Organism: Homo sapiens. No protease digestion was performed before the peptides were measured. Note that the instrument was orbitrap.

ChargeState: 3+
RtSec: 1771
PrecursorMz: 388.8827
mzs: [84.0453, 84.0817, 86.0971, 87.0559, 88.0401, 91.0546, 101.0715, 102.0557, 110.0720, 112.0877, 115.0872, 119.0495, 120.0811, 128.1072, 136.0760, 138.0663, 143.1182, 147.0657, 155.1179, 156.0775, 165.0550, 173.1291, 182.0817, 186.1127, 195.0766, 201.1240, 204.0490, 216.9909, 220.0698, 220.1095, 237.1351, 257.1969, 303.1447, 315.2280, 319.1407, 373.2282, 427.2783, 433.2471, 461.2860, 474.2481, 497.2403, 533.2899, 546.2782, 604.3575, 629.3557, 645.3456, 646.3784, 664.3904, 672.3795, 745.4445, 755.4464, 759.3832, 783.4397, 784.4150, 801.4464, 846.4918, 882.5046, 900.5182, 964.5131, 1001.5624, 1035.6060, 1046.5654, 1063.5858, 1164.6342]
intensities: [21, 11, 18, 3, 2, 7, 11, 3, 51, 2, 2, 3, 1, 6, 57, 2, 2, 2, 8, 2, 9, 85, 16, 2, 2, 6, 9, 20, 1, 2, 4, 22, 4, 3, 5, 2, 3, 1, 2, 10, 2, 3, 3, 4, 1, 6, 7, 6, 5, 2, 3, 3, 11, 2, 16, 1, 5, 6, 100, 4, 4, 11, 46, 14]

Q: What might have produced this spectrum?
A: TVYRVARHY
Est. probability: 0.99

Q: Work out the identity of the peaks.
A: [(182.0817, "y1"), (319.1407, "y2"), (546.2782, "y4"), (645.3456, "y5"), (801.4464, "y6"), (964.5131, "y7"), (1063.5858, "y8"), (201.1240, "b2"), (846.4918, "b7"), (784.4150, "y6-NH3"), (474.2481, "y7-NH3^2+"), (1046.5654, "y8-NH3"), (672.3795, "b6-H2O"), (173.1291, "a2"), (1164.6342, "precursor"), (110.0720, "immonium H"), (112.0877, "immonium R-NH3"), (136.0760, "immonium Y")]

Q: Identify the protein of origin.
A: Glycogen synthase kinase-3 beta (GSK3B, P49841), residues 138 to 146.

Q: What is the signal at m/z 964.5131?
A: m/z 964.5131: y7, the last 7 residues (YRVARHY), charge 1+.

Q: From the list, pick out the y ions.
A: y1, y2, y4, y5, y6, y7 and y8.

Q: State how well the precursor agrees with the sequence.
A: Computed m/z 388.8806, giving +5.4 ppm error.